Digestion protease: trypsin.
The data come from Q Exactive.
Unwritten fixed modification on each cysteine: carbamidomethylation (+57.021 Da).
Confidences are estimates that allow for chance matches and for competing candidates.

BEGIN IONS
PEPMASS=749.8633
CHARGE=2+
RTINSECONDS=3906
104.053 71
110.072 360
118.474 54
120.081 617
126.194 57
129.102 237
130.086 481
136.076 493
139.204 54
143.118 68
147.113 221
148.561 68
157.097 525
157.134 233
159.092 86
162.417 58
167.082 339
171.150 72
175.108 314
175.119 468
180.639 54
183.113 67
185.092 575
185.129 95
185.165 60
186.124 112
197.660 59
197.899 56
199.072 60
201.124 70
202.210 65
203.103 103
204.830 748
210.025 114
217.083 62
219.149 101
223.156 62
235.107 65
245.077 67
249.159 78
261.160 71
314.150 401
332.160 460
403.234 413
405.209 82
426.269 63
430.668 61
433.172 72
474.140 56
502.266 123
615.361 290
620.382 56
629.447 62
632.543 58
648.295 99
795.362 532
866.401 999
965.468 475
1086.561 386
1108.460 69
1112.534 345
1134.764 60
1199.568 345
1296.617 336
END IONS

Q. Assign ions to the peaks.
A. y1 +R at 175.119, y3 +TE at 405.209, y5 +NE at 648.295, y6 +F at 795.362, y7 +A at 866.401, y9 +FV at 1112.534, y10 +S at 1199.568, y11 +P at 1296.617, b2 +TT at 203.103, b9 at 965.468, b2-H2O at 185.092, a2 at 175.108, internal PSF-H2O at 314.150, internal PSF at 332.160, internal PSFVA at 502.266, imm. F at 120.081

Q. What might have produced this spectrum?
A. TTPSFVAFNETER [almost certain, 99%]

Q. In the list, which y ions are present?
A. y1, y3, y5, y6, y7, y9, y10 and y11.

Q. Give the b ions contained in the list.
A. b2 and b9.

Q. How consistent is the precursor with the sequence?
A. The theoretical value, m/z 749.8623, yields a relative error of +1.4 ppm.

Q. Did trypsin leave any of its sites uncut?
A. Missed cleavages: none.